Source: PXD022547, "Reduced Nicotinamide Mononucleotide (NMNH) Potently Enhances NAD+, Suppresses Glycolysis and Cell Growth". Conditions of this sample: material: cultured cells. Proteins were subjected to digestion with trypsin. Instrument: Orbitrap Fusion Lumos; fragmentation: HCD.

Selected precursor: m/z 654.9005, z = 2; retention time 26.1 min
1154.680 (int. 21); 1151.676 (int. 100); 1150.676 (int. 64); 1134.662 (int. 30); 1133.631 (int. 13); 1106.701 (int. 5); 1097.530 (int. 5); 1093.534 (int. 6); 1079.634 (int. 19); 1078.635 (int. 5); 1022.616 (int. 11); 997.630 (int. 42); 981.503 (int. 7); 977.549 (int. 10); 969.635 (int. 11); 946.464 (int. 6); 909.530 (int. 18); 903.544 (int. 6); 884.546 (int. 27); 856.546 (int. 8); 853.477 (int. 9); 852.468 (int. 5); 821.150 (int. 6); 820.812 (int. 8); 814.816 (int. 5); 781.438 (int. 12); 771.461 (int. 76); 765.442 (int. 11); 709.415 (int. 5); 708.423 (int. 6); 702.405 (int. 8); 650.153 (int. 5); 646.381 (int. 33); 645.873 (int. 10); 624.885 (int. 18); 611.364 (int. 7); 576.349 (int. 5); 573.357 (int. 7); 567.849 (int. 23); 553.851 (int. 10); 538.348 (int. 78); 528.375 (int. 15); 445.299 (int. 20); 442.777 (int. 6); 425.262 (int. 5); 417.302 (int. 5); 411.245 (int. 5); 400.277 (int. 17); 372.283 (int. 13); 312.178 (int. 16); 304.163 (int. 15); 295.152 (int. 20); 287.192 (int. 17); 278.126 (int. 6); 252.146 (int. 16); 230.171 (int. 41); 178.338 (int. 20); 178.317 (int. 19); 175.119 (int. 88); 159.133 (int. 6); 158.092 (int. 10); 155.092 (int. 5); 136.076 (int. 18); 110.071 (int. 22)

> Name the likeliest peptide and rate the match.
GIK[TMT6plex]QDLIHR, 0.95

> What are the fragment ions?
110.071  H immonium
158.092  y1-NH3
175.119  y1
230.171  cleaved tag
295.152  y2-NH3
312.178  y2
425.262  y3
442.777  b6(2+)
528.375  b3
538.348  y4
567.849  b8(2+)
771.461  b5
781.438  y6
856.546  a6
884.546  b6
969.635  a7
997.630  b7

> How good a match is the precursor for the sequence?
Taking 654.9011 as the calculated m/z, the error equals -0.9 ppm.

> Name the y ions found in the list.
y1, y2, y3, y4 and y6.